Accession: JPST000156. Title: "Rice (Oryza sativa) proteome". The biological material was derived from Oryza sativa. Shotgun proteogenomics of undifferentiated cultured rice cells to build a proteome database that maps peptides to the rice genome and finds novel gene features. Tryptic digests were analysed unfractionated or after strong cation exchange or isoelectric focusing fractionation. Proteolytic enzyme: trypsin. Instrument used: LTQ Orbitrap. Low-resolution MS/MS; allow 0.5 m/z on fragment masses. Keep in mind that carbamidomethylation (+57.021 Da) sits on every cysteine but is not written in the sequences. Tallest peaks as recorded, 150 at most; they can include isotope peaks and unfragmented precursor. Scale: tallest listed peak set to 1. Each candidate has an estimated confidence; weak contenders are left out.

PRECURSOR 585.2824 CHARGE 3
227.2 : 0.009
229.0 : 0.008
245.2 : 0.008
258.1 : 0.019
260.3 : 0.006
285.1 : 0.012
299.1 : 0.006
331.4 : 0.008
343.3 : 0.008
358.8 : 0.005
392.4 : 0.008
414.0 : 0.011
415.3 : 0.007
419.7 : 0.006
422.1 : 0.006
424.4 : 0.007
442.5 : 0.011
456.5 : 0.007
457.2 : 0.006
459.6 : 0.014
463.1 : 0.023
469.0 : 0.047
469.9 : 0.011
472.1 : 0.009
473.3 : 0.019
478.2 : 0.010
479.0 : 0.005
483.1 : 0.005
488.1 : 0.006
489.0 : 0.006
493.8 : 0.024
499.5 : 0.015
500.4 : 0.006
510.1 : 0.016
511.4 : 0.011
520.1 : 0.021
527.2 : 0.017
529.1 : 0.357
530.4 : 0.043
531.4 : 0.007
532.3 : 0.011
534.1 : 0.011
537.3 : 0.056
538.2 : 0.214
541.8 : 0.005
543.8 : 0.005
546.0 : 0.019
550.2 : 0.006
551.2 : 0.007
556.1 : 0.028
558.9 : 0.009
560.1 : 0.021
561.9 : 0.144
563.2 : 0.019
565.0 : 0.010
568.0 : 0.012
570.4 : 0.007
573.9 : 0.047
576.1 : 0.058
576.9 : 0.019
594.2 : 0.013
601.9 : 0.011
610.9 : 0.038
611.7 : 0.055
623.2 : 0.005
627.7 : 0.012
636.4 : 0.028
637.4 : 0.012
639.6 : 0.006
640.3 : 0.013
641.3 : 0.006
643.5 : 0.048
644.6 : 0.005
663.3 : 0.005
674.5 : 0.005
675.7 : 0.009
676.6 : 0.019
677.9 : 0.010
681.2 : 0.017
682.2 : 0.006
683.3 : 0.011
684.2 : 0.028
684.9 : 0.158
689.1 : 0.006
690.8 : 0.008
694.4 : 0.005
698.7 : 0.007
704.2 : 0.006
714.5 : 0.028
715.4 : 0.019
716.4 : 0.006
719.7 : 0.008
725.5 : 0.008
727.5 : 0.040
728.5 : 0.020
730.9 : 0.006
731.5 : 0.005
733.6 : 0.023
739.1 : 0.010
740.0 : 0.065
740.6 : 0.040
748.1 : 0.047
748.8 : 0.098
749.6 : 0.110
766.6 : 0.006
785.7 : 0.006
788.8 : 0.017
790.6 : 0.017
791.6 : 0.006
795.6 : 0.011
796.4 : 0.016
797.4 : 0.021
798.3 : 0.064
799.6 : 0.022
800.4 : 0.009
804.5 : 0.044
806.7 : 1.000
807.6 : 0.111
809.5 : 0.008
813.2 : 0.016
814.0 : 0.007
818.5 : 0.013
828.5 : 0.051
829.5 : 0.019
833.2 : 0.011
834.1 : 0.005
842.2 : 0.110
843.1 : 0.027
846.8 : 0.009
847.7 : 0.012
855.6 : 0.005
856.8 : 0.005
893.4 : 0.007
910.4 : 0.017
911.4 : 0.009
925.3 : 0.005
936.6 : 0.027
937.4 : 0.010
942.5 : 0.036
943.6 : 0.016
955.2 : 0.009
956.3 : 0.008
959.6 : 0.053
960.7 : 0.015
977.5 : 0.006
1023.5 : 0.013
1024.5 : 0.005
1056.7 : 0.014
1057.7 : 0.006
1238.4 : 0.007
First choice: AADEFFHHYYVNLK - almost certain
Elemental formula: C84H112N20O22
Calculated mass: 1752.8260 Da
Explained intensity: 50%
From protein: Protein argonaute 4A (AGO4A, Q9SDG8)
Protein's organism: Oryza sativa
Precursor neutral mass: 1752.825 Da
Marked peaks: 636.4 (y5), 799.6 (y6), 936.6 (y7), 537.3 (y8 2+), 610.9 (y9 2+), 684.2 (y10 2+), 748.8 (y11 2+), 806.7 (y12 2+), 538.2 (y12 3+), 842.2 (y13 2+), 561.9 (y13 3+), 748.1 (b12 2+), 804.5 (b13 2+), 529.1 (y8-NH3 2+), 797.4 (y12-H2O 2+), 637.4 (y5 isotope), 937.4 (y7 isotope)